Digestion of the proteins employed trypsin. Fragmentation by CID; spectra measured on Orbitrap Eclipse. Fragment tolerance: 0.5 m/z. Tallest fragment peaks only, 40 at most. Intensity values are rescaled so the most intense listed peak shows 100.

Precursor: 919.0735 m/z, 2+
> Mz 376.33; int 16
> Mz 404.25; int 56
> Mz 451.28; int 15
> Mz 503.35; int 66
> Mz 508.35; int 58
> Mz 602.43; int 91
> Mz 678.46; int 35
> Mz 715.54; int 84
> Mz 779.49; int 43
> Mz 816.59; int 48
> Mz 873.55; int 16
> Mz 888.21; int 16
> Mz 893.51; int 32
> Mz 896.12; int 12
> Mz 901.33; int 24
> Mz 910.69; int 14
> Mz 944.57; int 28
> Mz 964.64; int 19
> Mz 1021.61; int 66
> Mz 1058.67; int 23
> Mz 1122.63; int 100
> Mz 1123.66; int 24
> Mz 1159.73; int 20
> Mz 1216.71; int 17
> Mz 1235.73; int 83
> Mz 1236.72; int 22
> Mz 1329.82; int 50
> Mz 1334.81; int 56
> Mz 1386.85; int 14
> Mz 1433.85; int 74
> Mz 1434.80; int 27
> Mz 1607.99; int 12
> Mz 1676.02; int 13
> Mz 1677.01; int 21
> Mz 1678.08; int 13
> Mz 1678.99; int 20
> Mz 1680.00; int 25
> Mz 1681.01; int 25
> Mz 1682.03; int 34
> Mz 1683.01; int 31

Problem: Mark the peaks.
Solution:
376.33: a1
404.25: b1
451.28: y1
503.35: b2
508.35: y2
602.43: b3
678.46: y4
715.54: b4
779.49: y5
816.59: b5
873.55: b6
893.51: y6
944.57: b7
964.64: y7
1021.61: y8
1058.67: b8
1122.63: y9
1123.66: y9 13C
1159.73: b9
1216.71: b10
1235.73: y10
1236.72: y10 13C
1329.82: b11
1334.81: y11
1386.85: b12
1433.85: y12
1434.80: y12 13C

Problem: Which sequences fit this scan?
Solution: [TMTpro]-VVVITGANTGIGK[TMTpro] (0.99)

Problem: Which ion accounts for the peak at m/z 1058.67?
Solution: m/z 1058.67, ion b8, the first 8 residues (VVVITGAN), charge 1+.

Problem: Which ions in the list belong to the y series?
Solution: y1, y2, y4, y5, y6, y7, y8, y9, y10, y11 and y12.

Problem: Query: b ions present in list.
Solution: b1, b2, b3, b4, b5, b6, b7, b8, b9, b10, b11 and b12.

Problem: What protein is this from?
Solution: Retinol dehydrogenase 12 (RDH12, Q96NR8), residues 41 to 53.